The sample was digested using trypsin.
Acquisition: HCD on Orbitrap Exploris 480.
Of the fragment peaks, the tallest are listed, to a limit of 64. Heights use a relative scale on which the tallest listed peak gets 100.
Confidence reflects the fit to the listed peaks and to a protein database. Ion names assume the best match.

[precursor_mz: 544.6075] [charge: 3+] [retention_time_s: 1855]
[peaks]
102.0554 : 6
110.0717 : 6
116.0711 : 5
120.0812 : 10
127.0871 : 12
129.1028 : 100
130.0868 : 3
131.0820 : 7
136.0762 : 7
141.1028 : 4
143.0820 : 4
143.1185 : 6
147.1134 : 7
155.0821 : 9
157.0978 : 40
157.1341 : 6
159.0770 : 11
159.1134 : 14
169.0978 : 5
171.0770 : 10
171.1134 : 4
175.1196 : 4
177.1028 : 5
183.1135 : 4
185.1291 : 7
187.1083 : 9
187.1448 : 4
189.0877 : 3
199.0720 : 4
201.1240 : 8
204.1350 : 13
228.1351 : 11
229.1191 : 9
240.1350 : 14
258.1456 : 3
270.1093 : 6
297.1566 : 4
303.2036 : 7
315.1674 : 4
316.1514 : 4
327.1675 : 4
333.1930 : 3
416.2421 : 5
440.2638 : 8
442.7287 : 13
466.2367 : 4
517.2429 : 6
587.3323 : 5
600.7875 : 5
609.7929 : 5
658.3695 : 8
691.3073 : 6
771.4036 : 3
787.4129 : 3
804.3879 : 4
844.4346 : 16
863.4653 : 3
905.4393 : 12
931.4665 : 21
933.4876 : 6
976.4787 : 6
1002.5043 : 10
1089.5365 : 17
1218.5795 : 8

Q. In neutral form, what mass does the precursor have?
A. Neutral mass: 1630.801 Da; formula: (m/z − 1.00728) × 3.

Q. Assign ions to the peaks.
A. y1 +K 147.1134; y2 +G 204.1350; y3 +V 303.2036; y4 +H 440.2638; y5 +F 587.3323; y6 +A 658.3695; y7 +E 787.4129; y8 +G 844.4346; y9 +S 931.4665; y9^2+ 466.2367; y10 +A 1002.5043; y11 +S 1089.5365; y12 +E 1218.5795; y12^2+ 609.7929; b2 +GV 157.0978; b3 +A 228.1351; b4 +S 315.1674; y1-NH3 130.0868; y2-NH3 187.1083; y12-H2O^2+ 600.7875; b4-H2O 297.1566; a2 129.1028; internal AS-CO 131.0820; internal VA-CO 143.1185; internal AS 159.0770; internal VA 171.1134; internal VE-CO 201.1240; internal VE 229.1191; internal VAS-H2O 240.1350; internal VAS 258.1456; internal SVE 316.1514; imm E 102.0554; imm H 110.0717; imm F 120.0812

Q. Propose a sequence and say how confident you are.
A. GVASVESASGEAFHVGK
Confidence: 0.99
Competing matches: n/a

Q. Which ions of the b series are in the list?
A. b2, b3 and b4.

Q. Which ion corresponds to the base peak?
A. At m/z 129.1028: a2, corresponding to the first 2 residues (GV), charge 1+, minus CO.

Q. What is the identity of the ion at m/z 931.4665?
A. The peak at m/z 931.4665 is y9: the last 9 residues (SGEAFHVGK), charge 1+.

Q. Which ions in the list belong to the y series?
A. y1, y2, y3, y4, y5, y6, y7, y8, y9, y10, y11 and y12.